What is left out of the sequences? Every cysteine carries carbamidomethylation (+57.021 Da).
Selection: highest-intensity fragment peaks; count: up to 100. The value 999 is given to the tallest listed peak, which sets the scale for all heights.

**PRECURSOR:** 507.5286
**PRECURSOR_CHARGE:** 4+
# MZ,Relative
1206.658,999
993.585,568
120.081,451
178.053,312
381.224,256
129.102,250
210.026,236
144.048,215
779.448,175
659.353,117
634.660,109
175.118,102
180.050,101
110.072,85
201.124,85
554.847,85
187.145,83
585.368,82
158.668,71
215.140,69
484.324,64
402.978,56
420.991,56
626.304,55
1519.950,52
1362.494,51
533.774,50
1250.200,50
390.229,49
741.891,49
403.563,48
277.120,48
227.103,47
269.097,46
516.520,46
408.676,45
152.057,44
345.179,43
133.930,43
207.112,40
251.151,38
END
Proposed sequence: SKIFEDNSLTIGHTPLVR
ID confidence: fairly high
Theoretical neutral mass: 2026.0847 Da | Precursor error: +0.3 ppm | Intensity explained: 33% | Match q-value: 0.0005 | Source protein: Cysteine synthase A (cysK, P0ABK6) | Position in protein: 2-19 | Organism: Escherichia coli | Observed mass: 2026.085 Da
Assigned peaks:
- 110.072: imm. H
- 120.081: imm. F
- 175.118: y1
- 381.224: y7-H2O^2
- 390.229: y7^2
- 484.324: y4
- 585.368: y5
- 779.448: y7
- 993.585: y9

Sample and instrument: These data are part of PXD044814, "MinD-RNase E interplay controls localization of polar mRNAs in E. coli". The origin of the sample is Escherichia coli. Sample details: strain: chi1488 (minicell-producing); material: minicells (cell poles); extract: anti-GFP pull-down of MS2-GFP-bound RNA, on-bead tryptic digest. Digested with trypsin. Instrument used: Q Exactive Plus. Note that fragments of known charge are reported as if singly charged.